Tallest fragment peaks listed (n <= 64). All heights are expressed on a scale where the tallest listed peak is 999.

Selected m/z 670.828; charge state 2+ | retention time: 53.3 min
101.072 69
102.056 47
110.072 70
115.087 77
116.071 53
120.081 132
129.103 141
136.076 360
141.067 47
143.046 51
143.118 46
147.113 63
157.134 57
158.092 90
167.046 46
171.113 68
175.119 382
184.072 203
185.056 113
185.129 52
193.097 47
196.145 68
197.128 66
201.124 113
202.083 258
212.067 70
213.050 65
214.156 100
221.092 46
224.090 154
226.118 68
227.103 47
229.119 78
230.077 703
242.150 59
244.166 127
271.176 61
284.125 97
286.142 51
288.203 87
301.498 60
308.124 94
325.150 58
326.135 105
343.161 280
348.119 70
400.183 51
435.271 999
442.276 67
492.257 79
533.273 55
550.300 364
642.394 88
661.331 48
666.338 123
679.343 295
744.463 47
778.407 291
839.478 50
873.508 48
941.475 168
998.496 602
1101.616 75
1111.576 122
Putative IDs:
  NDLGYVEN(deam)FLR | 99%
Theoretical neutral mass: 1339.6408 Da
Share of listed intensity explained: 70%
Bonds covered: 9 of 10
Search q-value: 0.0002
Source protein: Citrate synthase (OGH68_12335, A0ABY6I8L1)
Protein positions: 190-200
Taxon: Streptomyces peucetius
Residues whose order the peaks leave open: N1-D2
Annotation: {"102.056": "imm E", "120.081": "imm F", "136.076": "imm Y", "143.118": "internal-LG-CO", "158.092": "y1-NH3", "171.113": "internal-LG", "175.119": "y1", "193.097": "internal-GY-CO", "201.124": "internal-DL-CO", "202.083": "a2", "212.067": "b2-H2O", "213.050": "b2-NH3", "221.092": "internal-GY", "229.119": "internal-DL", "230.077": "b2", "271.176": "y2-NH3", "286.142": "internal-DLG", "288.203": "y2", "325.150": "b3-H2O", "326.135": "b3-NH3", "343.161": "b3", "400.183": "b4", "435.271": "y3", "533.273": "y4-NH3", "550.300": "y4", "661.331": "y5-H2O", "679.343": "y5", "778.407": "y6", "941.475": "y7", "998.496": "y8", "1111.576": "y9"}

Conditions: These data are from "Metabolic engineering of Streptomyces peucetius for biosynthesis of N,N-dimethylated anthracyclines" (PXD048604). The origin of the sample is Streptomyces peucetius subsp. caesius. enzyme=trypsin. Recorded with HCD fragmentation (instrument: Q Exactive HF).